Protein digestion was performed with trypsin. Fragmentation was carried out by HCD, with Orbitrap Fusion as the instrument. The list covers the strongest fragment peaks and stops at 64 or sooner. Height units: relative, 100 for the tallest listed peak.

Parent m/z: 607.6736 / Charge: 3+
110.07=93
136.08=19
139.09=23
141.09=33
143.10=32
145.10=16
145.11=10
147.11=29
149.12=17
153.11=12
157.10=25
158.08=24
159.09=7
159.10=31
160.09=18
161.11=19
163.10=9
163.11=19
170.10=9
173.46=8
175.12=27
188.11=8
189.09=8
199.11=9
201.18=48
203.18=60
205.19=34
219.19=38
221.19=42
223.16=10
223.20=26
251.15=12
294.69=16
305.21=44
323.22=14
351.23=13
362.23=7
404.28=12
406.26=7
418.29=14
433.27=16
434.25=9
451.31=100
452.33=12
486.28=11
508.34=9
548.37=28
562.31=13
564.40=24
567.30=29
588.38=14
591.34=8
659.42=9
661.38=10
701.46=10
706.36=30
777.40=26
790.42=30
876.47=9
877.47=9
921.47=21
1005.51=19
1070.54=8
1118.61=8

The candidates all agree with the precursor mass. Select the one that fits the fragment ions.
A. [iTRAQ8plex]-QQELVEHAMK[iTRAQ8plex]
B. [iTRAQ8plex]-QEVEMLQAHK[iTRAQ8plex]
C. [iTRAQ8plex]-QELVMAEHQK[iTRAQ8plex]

B: [iTRAQ8plex]-QEVEMLQAHK[iTRAQ8plex]. In terms of matched b and y ions, the counts are 2 for A, 9 for B and 3 for C.

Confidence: almost certain, 99%
Fragment matches: 451.31 y1 | 110.07 immonium H | 790.42 b4 | 921.47 b5 | 294.69 y2^2 | 433.27 b1 | 588.38 y2 | 562.31 b2 | 661.38 b3 | 659.42 y3
Looks chimeric with: [iTRAQ8plex]-TANDAVELHIK[iTRAQ8plex] [z=3] - 564.40 y2 | 591.34 b3 | 706.36 b4 | 777.40 b5 | 876.47 b6 | 1005.51 b7